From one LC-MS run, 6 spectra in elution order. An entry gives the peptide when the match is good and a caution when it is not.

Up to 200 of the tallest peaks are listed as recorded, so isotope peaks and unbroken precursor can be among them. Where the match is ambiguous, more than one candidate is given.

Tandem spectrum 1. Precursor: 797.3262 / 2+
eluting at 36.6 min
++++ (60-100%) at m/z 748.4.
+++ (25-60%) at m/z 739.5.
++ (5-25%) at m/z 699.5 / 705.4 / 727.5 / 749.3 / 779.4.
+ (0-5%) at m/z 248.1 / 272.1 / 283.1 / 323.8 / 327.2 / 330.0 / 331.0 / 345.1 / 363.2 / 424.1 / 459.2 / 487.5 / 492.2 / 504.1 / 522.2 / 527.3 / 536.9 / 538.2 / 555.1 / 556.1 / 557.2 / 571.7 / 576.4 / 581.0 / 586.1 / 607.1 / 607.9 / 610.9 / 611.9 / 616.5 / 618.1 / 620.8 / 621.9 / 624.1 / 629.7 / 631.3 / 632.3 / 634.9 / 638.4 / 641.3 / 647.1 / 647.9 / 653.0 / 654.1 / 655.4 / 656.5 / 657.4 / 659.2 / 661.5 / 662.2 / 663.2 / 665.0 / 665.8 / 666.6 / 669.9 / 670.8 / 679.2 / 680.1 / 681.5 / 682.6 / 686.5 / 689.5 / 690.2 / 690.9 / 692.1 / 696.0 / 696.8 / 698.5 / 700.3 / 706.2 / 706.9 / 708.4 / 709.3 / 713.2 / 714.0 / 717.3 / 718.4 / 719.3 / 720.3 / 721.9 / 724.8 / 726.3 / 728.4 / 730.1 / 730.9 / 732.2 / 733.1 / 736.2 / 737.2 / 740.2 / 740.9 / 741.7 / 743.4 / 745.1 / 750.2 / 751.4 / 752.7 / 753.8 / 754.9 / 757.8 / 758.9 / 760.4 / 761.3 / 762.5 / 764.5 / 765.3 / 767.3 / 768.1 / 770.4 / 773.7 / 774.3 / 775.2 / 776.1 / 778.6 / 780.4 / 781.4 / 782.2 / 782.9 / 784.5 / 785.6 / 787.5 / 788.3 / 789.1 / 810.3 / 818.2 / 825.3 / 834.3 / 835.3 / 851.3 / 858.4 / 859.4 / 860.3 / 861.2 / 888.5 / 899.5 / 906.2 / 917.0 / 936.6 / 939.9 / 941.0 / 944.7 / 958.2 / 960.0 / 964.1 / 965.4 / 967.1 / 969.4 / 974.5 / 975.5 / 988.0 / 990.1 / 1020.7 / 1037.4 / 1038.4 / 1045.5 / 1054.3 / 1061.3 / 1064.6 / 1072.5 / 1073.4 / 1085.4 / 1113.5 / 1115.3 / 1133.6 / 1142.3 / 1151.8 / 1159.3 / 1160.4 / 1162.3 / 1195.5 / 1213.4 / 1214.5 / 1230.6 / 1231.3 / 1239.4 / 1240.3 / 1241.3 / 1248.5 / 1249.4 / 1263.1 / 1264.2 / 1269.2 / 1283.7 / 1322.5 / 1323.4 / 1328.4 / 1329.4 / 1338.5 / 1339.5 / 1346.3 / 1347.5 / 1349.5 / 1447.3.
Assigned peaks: 669.9 -> y11++ | 705.4 -> y12++ +A | 656.5 -> y12-H3PO4++ | 748.4 -> precursor-H3PO4++ | 788.3 -> precursor-H2O++
Proposed peptides: {"SPAVS[Phospho]PSKTS[Phospho]EDTK": 0.20, "SPAVS[Phospho]PS[Phospho]KTSEDTK": 0.10, "SPAVS[Phospho]PSKTSEDT[Phospho]K": 0.10, "SPAVS[Phospho]PSKT[Phospho]SEDTK": 0.10, "other": 0.50}
The doubt is over which residue is modified.

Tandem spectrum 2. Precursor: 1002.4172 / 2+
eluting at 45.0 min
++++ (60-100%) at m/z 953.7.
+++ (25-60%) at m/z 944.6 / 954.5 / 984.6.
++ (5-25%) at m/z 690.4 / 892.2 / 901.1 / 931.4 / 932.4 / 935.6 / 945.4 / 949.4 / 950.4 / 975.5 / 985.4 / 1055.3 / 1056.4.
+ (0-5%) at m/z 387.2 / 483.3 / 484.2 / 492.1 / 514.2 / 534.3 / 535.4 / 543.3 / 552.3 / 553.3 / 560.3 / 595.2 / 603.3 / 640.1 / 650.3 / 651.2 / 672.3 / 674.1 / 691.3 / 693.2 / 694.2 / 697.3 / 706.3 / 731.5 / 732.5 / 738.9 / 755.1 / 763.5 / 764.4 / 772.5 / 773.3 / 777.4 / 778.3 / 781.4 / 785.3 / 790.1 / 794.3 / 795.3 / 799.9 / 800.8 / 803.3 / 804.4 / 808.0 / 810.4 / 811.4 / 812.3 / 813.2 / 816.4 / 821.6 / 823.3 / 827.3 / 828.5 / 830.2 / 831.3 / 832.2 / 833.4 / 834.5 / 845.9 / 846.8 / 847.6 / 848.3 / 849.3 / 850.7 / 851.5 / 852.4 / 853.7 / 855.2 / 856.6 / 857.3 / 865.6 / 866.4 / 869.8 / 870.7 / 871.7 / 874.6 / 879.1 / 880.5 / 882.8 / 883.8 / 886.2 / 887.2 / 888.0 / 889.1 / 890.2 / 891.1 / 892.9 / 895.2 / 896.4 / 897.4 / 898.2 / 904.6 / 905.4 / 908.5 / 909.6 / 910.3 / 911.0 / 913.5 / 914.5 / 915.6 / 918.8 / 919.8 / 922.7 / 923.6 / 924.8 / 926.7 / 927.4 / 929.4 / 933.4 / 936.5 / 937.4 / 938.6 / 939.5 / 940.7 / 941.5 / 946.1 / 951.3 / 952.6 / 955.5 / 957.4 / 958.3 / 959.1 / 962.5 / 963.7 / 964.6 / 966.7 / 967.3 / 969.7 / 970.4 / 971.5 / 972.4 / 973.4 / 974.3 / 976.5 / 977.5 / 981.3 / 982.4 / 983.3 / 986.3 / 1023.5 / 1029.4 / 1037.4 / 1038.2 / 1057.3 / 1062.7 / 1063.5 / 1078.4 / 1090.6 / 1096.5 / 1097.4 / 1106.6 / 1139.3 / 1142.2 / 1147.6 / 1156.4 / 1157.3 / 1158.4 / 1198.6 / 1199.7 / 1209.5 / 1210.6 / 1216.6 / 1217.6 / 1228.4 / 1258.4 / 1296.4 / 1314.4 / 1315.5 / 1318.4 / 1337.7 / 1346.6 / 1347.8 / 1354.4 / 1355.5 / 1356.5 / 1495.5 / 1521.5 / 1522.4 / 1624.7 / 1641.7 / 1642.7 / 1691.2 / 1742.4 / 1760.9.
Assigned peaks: none made
Proposed peptides: none found

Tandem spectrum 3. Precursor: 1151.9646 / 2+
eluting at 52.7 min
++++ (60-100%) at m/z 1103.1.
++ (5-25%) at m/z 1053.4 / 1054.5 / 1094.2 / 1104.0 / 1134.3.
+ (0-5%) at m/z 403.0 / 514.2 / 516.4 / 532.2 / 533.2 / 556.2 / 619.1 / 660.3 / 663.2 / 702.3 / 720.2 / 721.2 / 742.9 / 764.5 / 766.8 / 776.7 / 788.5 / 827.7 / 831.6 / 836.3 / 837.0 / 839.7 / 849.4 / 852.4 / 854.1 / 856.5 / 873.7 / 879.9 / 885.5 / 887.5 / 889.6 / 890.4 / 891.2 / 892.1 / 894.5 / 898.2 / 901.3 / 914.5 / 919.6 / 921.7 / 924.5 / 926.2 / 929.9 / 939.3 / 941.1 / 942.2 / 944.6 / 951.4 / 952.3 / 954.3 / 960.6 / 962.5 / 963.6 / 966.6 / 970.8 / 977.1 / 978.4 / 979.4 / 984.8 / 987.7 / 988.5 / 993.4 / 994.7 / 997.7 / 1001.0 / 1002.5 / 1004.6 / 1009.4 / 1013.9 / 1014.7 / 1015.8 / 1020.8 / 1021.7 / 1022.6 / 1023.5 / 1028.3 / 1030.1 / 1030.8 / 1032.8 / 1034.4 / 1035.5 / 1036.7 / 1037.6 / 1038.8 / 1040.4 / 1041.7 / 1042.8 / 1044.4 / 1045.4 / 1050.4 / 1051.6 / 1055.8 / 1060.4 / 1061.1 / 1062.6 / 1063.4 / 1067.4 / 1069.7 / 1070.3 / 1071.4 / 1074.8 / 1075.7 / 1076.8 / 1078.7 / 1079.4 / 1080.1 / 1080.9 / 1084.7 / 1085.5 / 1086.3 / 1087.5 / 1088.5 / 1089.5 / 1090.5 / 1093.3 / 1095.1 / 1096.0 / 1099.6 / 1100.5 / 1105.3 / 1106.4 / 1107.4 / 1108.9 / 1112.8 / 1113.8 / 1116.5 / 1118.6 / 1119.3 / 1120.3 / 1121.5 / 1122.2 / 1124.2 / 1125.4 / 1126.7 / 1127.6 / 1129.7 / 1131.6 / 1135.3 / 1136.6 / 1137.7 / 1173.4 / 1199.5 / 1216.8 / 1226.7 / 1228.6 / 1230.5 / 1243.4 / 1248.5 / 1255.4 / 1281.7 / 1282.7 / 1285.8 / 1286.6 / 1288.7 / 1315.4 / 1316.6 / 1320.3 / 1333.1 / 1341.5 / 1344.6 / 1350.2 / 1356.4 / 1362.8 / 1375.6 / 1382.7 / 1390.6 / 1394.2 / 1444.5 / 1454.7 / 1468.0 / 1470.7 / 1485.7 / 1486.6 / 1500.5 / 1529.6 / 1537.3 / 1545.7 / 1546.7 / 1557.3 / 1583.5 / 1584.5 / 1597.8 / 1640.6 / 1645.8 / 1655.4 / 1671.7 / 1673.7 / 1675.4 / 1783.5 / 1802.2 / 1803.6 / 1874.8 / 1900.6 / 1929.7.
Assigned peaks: 720.2 -> y7 | 1099.6 -> y10 +HLE | 1315.4 -> y12 +SE | 988.5 -> b9 | 1103.1 -> precursor-H3PO4++ | 721.2 -> y7 isotope | 1100.5 -> y10 isotope
Proposed peptides: {"MVSSEGS[Phospho]TESEHLEGMEAGQK": 0.50, "MVSS[Phospho]EGSTESEHLEGMEAGQK": 0.30, "other": 0.20}
The doubt is over which residue is modified.

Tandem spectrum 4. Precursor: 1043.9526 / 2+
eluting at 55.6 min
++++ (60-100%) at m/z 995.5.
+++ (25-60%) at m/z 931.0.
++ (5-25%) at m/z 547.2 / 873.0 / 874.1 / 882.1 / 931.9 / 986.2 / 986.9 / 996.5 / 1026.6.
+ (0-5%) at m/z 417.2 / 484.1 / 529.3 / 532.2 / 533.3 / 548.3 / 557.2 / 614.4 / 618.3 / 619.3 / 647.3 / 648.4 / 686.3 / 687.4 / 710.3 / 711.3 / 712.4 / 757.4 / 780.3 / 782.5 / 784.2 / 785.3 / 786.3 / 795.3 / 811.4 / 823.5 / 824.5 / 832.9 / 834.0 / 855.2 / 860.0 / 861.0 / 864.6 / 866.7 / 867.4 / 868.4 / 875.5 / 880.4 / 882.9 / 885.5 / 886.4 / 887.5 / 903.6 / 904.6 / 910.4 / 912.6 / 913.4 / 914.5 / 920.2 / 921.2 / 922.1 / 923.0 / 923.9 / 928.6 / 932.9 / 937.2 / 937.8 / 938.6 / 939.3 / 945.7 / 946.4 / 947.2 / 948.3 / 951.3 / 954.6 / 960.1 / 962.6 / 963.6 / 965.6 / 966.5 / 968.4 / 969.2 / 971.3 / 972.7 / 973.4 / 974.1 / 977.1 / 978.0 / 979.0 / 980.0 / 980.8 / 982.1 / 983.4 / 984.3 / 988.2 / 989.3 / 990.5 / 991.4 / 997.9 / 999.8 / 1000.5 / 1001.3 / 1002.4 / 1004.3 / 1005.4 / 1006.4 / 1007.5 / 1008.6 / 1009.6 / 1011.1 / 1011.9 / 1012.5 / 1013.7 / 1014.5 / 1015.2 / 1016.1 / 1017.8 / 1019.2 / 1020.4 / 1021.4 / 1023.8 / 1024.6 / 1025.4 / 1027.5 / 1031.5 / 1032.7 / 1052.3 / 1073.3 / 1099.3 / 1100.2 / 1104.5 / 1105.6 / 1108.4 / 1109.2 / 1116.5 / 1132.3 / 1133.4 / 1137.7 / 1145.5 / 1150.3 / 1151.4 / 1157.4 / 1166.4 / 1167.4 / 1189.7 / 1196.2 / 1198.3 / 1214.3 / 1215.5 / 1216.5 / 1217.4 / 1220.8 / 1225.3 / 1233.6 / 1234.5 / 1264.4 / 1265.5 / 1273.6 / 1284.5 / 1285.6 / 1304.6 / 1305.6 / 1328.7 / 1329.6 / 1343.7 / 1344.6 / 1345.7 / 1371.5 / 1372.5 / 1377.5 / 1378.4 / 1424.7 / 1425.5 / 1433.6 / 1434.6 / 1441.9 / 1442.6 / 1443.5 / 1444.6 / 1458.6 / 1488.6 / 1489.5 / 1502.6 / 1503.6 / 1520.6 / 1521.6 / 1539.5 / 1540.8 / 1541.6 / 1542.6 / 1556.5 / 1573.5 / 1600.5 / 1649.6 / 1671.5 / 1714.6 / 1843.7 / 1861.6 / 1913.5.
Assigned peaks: 547.2 -> y5 | 983.4 -> y9 | 1150.3 -> y10 +S[Phospho] | 1264.4 -> y11 +N | 931.0 -> y16++ | 937.2 -> b8 | 1104.5 -> b9 +S[Phospho] | 1442.6 -> b13-H3PO4 | 882.1 -> y16-H3PO4++ or y15++ | 548.3 -> y5 isotope | 984.3 -> y9 isotope | 1105.6 -> b9 isotope | 1151.4 -> y10 isotope | 1265.5 -> y11 isotope | 1443.5 -> b13-H3PO4 isotope
Proposed peptides: {"IIPQEELNS[Phospho]PTS[Phospho]APSSEK": 0.90, "IIPQEELNS[Phospho]PT[Phospho]SAPSSEK": 0.05}
The doubt is over which residue is modified.

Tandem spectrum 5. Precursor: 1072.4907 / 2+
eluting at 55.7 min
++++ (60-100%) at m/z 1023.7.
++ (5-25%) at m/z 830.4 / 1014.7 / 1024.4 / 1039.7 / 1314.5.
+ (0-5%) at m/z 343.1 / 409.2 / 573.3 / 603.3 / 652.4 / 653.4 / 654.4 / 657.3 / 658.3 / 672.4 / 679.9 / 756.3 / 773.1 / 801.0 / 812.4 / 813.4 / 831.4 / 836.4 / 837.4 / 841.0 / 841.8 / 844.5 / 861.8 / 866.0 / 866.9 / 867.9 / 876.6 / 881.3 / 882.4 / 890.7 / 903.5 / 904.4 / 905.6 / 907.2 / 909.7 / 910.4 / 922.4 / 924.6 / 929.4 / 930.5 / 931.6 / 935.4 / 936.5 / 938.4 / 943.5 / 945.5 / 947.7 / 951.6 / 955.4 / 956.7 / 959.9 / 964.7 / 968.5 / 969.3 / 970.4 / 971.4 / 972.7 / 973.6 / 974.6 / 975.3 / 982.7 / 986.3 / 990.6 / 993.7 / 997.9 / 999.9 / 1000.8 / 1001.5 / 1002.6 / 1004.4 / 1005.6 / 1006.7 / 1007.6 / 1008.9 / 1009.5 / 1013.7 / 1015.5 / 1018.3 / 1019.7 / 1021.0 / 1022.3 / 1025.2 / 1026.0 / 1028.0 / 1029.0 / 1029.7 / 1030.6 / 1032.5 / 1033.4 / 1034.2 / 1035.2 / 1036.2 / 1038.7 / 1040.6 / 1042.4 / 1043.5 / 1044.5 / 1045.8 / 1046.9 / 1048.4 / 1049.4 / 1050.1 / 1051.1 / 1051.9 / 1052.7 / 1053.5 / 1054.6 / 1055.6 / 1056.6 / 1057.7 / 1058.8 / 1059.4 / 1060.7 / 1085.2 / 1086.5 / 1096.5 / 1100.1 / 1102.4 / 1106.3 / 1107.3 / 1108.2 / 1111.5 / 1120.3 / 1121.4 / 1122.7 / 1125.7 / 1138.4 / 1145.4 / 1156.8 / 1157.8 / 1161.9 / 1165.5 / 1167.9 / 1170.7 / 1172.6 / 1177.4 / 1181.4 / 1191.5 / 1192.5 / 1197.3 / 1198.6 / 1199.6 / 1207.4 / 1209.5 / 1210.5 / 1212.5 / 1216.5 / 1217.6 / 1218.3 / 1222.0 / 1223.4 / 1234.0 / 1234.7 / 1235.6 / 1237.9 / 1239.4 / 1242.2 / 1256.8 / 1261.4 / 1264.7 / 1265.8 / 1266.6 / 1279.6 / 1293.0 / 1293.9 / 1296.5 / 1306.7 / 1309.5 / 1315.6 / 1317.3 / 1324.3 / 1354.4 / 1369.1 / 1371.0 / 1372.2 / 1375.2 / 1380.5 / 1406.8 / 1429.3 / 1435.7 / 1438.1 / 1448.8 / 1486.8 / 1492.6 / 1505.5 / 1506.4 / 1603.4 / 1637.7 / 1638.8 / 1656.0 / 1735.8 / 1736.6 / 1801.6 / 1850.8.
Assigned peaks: 830.4 -> y8 | 1042.4 -> y10 +PD | 1314.5 -> b12 | 1004.4 -> b10-H3PO4 | 1216.5 -> b12-H3PO4 | 1023.7 -> precursor-H3PO4++ | 831.4 -> y8 isotope | 1005.6 -> b10-H3PO4 isotope | 1043.5 -> y10 isotope | 1217.6 -> b12-H3PO4 isotope | 1315.6 -> b12 isotope
Proposed peptides: {"HRDGGEALVS[Phospho]PDGTVTEAPR": 0.90}

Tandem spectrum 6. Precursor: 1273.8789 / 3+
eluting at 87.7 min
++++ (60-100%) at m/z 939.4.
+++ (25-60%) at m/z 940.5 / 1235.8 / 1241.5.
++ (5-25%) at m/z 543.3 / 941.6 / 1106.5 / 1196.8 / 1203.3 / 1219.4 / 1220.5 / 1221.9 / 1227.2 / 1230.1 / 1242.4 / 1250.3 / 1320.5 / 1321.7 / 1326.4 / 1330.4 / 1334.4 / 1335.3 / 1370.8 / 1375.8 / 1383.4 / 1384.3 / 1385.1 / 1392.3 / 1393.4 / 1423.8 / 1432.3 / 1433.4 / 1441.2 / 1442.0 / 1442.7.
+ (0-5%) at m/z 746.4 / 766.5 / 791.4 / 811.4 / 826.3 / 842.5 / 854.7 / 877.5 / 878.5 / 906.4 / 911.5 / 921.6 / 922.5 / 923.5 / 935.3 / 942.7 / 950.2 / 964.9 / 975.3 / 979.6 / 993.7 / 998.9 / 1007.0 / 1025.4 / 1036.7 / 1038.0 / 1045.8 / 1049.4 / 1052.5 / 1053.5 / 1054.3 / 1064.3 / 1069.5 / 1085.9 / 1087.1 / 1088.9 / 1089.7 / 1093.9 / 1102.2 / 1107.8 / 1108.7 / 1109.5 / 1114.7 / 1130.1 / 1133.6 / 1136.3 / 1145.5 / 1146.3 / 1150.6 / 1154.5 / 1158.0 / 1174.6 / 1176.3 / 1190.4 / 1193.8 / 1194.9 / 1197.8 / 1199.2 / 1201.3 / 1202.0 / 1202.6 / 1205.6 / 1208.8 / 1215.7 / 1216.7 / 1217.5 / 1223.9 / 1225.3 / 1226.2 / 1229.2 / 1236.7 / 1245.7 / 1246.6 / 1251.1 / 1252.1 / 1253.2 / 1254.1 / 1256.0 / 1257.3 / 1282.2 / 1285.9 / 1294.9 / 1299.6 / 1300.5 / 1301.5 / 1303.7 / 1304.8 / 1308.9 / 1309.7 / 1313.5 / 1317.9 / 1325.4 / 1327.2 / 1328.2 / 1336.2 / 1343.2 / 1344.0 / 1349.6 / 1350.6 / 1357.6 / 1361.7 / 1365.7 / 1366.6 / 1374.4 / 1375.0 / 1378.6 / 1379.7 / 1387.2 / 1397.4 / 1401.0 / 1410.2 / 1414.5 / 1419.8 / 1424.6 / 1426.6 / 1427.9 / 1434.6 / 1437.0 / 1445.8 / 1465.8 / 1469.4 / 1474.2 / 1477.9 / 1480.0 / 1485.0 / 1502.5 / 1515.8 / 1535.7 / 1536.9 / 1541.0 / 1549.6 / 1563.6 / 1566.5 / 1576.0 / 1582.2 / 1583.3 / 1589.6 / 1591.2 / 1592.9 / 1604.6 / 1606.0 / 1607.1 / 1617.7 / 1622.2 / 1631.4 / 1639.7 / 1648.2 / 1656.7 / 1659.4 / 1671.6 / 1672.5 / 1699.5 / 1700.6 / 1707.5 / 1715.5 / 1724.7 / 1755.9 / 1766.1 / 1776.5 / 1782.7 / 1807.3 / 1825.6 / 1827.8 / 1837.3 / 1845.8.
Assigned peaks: 543.3 -> y5 | 842.5 -> y8 +PTT | 939.4 -> y9 +P | 1052.5 -> y10 +L | 1215.7 -> y11 +Y | 1445.8 -> y13 +DD | 791.4 -> b8 | 1106.5 -> b11 +SDI | 1219.4 -> b12 +L | 1441.2 -> b26++ | 1254.1 -> b24-H3PO4++ | 1392.3 -> b26-H3PO4++ | 1241.5 -> precursor-H3PO4+++ | 940.5 -> y9 isotope | 1216.7 -> y11 isotope
Proposed peptides: {"GHDLSPLASDILTNTS[Phospho]GS[Phospho]M[Oxidation]DEGDDYLPPTTPAVEK": 0.60, "GHDLSPLASDILTNT[Phospho]S[Phospho]GSM[Oxidation]DEGDDYLPPTTPAVEK": 0.15, "GHDLSPLASDILTNT[Phospho]SGS[Phospho]M[Oxidation]DEGDDYLPPTTPAVEK": 0.15, "other": 0.10}
The doubt is over which residue is modified.

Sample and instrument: The sample was obtained from Mus musculus. Hippocampus lysed in 2% SDS with protease/phosphatase inhibitors, FASP digestion with LysC/trypsin, C18 desalting, TiO2 phosphopeptide enrichment; 300 ng injected, randomized; NanoAcquity UPLC with Orbitrap Elite LC-MS/MS. Experimental condition: material: hippocampus; time: 9 months of age; extract: TiO2-enriched phosphopeptides. Protease: trypsin. Fragmentation by CID; spectra measured on LTQ Orbitrap Elite. Low-resolution MS/MS; allow 0.5 m/z on fragment masses.